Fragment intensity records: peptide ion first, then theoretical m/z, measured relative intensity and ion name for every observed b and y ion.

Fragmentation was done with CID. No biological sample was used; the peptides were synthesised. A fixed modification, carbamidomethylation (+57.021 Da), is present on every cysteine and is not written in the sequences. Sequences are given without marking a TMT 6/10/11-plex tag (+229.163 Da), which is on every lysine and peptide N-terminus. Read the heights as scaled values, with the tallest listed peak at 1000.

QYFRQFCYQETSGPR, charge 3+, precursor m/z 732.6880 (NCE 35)
711.845=1000 (b8++)
840.396=783 (b10++)
919.918=483 (y14++)
517.273=433 (y5)
934.435=317 (b12++)
962.946=300 (b13++)
890.919=250 (b11++)
668.361=233 (b3)
1011.472=233 (b14++)
775.874=217 (b9++)
937.437=217 (y8)
412.734=183 (b4++)
630.313=183 (b7++)
774.374=183 (y7)
358.229=167 (b1)
646.315=150 (y6)
1097.468=133 (y9)
521.292=117 (b2)
686.801=117 (y11++)
1244.536=117 (y10)
550.298=100 (b6++)
838.386=100 (y13++)
476.764=83 (b5++)
764.852=83 (y12++)
329.193=50 (y3)
416.225=50 (y4)
1372.595=50 (y11)
549.238=33 (y9++)
824.462=33 (b4)
952.520=33 (b5)
272.172=17 (y2)

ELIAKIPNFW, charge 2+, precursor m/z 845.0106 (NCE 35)
563.884=1000 (b6++)
1126.760=980 (b6)
669.431=750 (b8++)
507.342=620 (b5++)
742.966=590 (b9++)
1013.676=460 (b5)
563.261=400 (y4)
1104.640=370 (y7)
359.213=360 (b1)
585.381=330 (b3)
472.297=320 (b2)
656.418=240 (b4)
1033.603=190 (y6)
1217.724=180 (y8)
1330.808=140 (y9)
676.345=120 (y5)
352.166=70 (y2)
612.410=60 (b7++)
665.908=20 (y9++)

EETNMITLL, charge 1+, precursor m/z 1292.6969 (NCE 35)
947.471=1000 (b6)
834.386=740 (b5)
1048.518=690 (b7)
1161.602=670 (b8)
703.346=300 (b4)
488.255=60 (b2)
589.303=60 (b3)
704.401=20 (y6)

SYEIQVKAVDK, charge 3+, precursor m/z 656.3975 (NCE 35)
796.458=1000 (b10++)
376.276=878 (y1)
738.945=366 (b9++)
689.411=268 (b8++)
609.308=244 (b3)
679.942=244 (y8++)
825.995=219 (y10++)
491.303=195 (y2)
509.837=171 (y5++)
559.371=171 (y6++)
623.400=171 (y7++)
590.371=146 (y3)
850.451=146 (b5)
661.408=122 (y4)
722.392=98 (b4)
744.464=98 (y9++)
949.519=98 (b6)
317.202=73 (b1)
480.266=49 (b2)
1018.666=49 (y5)

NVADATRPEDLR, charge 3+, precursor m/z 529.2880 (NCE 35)
649.831=1000 (b10++)
288.203=660 (y2)
629.325=190 (y5)
479.259=130 (y8++)
175.119=30 (y1)
592.317=30 (b9++)
706.373=30 (b11++)
443.282=10 (b2)
514.319=10 (b3)

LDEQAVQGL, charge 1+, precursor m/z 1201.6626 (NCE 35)
885.488=1000 (b6)
1013.547=950 (b7)
786.419=820 (b5)
715.382=440 (b4)
1070.568=310 (b8)
458.281=280 (b2)
587.324=190 (b3)
343.254=10 (b1)